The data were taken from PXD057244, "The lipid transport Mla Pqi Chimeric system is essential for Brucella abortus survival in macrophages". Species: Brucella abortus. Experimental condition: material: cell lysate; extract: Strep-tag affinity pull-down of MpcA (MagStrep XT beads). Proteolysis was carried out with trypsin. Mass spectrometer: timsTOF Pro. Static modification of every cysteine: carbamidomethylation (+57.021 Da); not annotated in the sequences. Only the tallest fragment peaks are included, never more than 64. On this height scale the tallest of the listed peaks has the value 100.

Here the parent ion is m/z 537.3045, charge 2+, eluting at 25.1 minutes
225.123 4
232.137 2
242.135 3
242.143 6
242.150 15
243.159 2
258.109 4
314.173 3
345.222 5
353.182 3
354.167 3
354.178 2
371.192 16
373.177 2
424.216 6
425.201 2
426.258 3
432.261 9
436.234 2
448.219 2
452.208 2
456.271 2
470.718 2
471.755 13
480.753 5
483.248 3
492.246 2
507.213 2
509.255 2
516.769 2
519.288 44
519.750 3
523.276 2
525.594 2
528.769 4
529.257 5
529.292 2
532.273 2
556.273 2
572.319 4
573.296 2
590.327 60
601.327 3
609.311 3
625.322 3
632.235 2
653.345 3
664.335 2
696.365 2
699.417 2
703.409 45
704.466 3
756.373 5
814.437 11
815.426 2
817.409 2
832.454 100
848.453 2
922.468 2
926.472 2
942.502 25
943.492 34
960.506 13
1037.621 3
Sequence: LQELASSLGR (0.99)
PTMs: none
Calculated monoisotopic mass: 1072.5877 Da
Bonds covered: 8 of 9
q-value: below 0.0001
From protein: Uncharacterized protein (BruAb1_1666, Q57BJ9)
Protein positions: 192-201
Stretches of unproven order: G9-R10
Fragment ions:
232.137 y2
345.222 y3
432.261 y4
519.288 y5
590.327 y6
703.409 y7
832.454 y8
960.506 y9
480.753 y9^2
242.150 b2
371.192 b3
572.319 y6-18
573.296 y6-17
814.437 y8-18
815.426 y8-17
942.502 y9-18
943.492 y9-17
471.755 y9-18^2
225.123 b2-17
353.182 b3-18
354.167 b3-17
625.322 b6-17
258.109 internal QE
314.173 internal ELA